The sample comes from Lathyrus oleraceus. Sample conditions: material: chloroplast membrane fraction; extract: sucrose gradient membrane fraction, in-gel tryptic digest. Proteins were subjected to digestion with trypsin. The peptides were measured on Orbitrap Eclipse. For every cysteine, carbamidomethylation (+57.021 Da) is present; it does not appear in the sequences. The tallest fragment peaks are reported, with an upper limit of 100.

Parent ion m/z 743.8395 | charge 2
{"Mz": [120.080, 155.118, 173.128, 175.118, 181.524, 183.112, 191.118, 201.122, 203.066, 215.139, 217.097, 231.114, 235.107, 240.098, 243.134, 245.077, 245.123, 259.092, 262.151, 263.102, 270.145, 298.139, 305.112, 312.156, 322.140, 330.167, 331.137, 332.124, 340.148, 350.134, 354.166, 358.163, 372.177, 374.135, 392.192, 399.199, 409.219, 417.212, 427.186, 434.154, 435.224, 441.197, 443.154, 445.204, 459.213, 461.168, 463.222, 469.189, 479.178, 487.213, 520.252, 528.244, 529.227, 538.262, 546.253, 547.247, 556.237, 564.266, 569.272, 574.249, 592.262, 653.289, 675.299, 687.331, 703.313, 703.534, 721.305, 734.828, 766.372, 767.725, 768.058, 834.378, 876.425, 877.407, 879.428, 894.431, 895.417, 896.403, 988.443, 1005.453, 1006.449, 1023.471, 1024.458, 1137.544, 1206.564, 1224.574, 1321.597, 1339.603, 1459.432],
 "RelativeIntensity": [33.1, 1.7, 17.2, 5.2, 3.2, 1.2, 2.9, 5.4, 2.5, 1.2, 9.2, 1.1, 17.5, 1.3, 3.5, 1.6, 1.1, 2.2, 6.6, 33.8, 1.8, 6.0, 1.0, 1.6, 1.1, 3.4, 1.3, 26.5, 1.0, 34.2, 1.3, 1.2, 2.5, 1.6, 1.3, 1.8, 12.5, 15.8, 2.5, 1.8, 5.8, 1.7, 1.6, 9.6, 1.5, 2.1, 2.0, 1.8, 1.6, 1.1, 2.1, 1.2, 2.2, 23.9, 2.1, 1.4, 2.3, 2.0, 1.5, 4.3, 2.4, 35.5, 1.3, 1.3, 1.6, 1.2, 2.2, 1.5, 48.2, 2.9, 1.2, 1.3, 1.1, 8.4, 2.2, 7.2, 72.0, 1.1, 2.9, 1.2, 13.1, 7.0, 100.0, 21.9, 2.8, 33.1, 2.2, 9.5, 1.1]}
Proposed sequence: FDSLEQ[Deamidated]LDEFSR
Confidence in the match: very strong, 99%
Competing matches: none found
PTMs: deamidation on Q6
Monoisotopic mass: 1485.6624 Da
Cleavages seen: 11 of 11
Measured neutral mass: 1485.664 Da
Peak labels: 175.118 [y1]; 262.151 [y2]; 409.219 [y3]; 538.262 [y4]; 653.289 [y5]; 766.372 [y6]; 895.417 [y7]; 1024.458 [y8]; 1137.544 [y9]; 569.272 [y9++]; 1224.574 [y10]; 1339.603 [y11]; 263.102 [b2]; 350.134 [b3]; 463.222 [b4]; 592.262 [b5]; 721.305 [b6]; 245.123 [y2-NH3]; 392.192 [y3-NH3]; 520.252 [y4-H2O]; 877.407 [y7-H2O]; 1006.449 [y8-H2O]; 1206.564 [y10-H2O]; 1321.597 [y11-H2O]; 332.124 [b3-H2O]; 445.204 [b4-H2O]; 574.249 [b5-H2O]; 235.107 [a2]; 322.140 [a3]; 435.224 [a4]; 564.266 [a5]; 734.828 [precursor-H2O++]; 173.128 [internal SL-CO]; 183.112 [internal SL-H2O]; 201.122 [internal SL]; 203.066 [internal DS]; 215.139 [internal LE-CO]; 243.134 [internal LE]; 245.077 [internal DE]; 259.092 [internal EQ[Deamidated]]; 312.156 [internal SLE-H2O]; 330.167 [internal SLE]; 354.166 [internal LEQ[Deamidated]-H2O]; 358.163 [internal Q[Deamidated]LD]; 372.177 [internal LEQ[Deamidated]]; 479.178 [internal DEFS]; 120.080 [imm(F)]